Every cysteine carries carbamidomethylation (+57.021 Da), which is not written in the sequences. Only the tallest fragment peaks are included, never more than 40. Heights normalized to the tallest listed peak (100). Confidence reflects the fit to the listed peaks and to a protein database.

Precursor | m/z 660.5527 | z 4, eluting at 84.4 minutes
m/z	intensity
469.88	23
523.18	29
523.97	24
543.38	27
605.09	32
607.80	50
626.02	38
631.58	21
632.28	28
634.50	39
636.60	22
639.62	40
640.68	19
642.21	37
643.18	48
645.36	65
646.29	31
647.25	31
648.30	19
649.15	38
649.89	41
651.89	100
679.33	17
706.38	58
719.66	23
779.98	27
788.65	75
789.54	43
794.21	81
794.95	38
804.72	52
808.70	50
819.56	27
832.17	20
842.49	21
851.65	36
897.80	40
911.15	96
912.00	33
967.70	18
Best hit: DTSNHFHVFVGDLSPEITTEDIK + a calcium ion in place of two protons (+37.947 Da) (site open), strong, 90%
Peak labels: [(605.09, "y5"), (706.38, "y6"), (819.56, "y7"), (523.18, "y9 2+"), (851.65, "y15 2+"), (808.70, "y21 3+"), (469.88, "b8 2+"), (543.38, "b9 2+"), (911.15, "b16 2+"), (607.80, "b16 3+"), (967.70, "b17 2+"), (679.33, "b18 3+"), (794.21, "b21 3+"), (842.49, "y15-H2O 2+ or y22 3+")]

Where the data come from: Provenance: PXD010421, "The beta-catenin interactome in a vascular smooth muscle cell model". Origin (species): Rattus norvegicus. Recorded for this sample: strain: A10 (ATCC CRL-1476); material: aortic vascular smooth muscle cells; medium: high glucose DMEM with 10% fetal bovine serum; treatment: rabbit serum control pull-down; extract: immunoprecipitate eluate. enzyme=trypsin. The mass spectrometer used was LTQ Orbitrap Elite, with CID as the fragmentation method. The fragment scans are low resolution (about ±0.5 m/z).